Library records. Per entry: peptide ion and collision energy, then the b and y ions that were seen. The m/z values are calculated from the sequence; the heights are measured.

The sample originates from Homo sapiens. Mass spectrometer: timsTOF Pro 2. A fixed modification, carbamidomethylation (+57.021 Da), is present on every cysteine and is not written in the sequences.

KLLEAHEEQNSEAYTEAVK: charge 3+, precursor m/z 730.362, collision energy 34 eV
    peak 317.218 I=0.46 <y3>
    peak 346.708 I=0.53 <b6^2>
    peak 391.208 I=0.38 <y7^2>
    peak 446.261 I=0.51 <y4>
    peak 475.751 I=0.49 <b8^2>
    peak 539.780 I=0.54 <b9^2>
    peak 547.309 I=0.46 <y5>
    peak 596.801 I=0.75 <b10^2>
    peak 640.318 I=0.77 <b11^2>
    peak 684.818 I=0.63 <y12^2>
    peak 692.409 I=0.17 <b6>
    peak 704.839 I=0.41 <b12^2>
    peak 710.372 I=0.70 <y6>
    peak 740.357 I=0.47 <b13^2>
    peak 749.339 I=0.43 <y13^2>
    peak 781.409 I=0.57 <y7>
    peak 817.868 I=0.43 <y14^2>
    peak 821.452 I=0.40 <b7>
    peak 821.889 I=0.48 <b14^2>
    peak 853.387 I=0.53 <y15^2>
    peak 910.452 I=0.43 <y8>
    peak 917.908 I=0.37 <y16^2>
    peak 950.494 I=0.32 <b8>
    peak 972.453 I=0.50 <b17^2>
    peak 974.450 I=1.00 <y17^2>
    peak 997.484 I=0.32 <y9>
    peak 1030.992 I=0.25 <y18^2>
    peak 1078.553 I=0.24 <b9>
    peak 1111.527 I=0.32 <y10>
    peak 1368.628 I=0.05 <y12>
    peak 1497.670 I=0.30 <y13>

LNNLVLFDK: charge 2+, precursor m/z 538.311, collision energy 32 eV
    peak 228.134 I=0.54 <b2>
    peak 342.177 I=0.67 <b3>
    peak 409.208 I=0.45 <y3>
    peak 455.261 I=0.63 <b4>
    peak 522.292 I=0.46 <y4>
    peak 554.330 I=1.00 <b5>
    peak 621.361 I=0.67 <y5>
    peak 734.445 I=0.89 <y6>
    peak 848.488 I=0.95 <y7>
    peak 962.531 I=0.63 <y8>